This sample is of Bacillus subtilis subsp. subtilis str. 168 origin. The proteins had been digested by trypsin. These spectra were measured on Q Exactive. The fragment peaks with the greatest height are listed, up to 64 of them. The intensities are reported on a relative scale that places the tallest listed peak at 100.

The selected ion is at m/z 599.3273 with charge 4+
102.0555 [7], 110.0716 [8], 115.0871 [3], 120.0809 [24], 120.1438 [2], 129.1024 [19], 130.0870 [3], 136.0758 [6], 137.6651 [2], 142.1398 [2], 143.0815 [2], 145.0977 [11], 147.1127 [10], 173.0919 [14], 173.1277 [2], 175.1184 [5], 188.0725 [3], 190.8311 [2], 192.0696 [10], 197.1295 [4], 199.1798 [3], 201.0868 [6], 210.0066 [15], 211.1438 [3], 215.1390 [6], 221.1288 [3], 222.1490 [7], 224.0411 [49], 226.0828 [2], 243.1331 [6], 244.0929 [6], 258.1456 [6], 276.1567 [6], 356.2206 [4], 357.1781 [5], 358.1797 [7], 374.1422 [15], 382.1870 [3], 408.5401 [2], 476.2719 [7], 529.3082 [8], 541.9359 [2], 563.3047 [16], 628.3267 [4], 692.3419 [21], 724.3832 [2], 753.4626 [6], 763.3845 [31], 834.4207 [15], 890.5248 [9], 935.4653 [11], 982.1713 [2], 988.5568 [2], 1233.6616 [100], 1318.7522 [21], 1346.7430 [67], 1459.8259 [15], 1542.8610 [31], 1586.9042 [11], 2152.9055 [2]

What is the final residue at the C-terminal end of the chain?
Lysine, i.e. K.

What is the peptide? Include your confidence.
KANQVLVHIDDLLTAAESSIEK
ID confidence: secure, 99%

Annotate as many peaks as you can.
m/z 147.1127: y1+ +K
m/z 276.1567: y2+ +E
m/z 476.2719: y4+ +SI
m/z 563.3047: y5+ +S
m/z 692.3419: y6+ +E
m/z 763.3845: y7+ +A
m/z 834.4207: y8+ +A
m/z 935.4653: y9+ +T
m/z 753.4626: b7+
m/z 890.5248: b8+ +H
m/z 1233.6616: b11+ +IDD
m/z 1346.7430: b12+ +L
m/z 1459.8259: b13+ +L
m/z 129.1024: y1-H2O+
m/z 130.0870: y1-NH3+
m/z 258.1456: y2-H2O+
m/z 1542.8610: b14-H2O+
m/z 1318.7522: a12+
m/z 115.0871: internal AA-CO
m/z 143.0815: internal AA
m/z 145.0977: internal TA-CO
m/z 173.0919: internal TA
m/z 197.1295: internal LT-H2O
m/z 201.0868: internal AE
m/z 215.1390: internal LT
m/z 243.1331: internal IE
m/z 102.0555: immonium E
m/z 110.0716: immonium H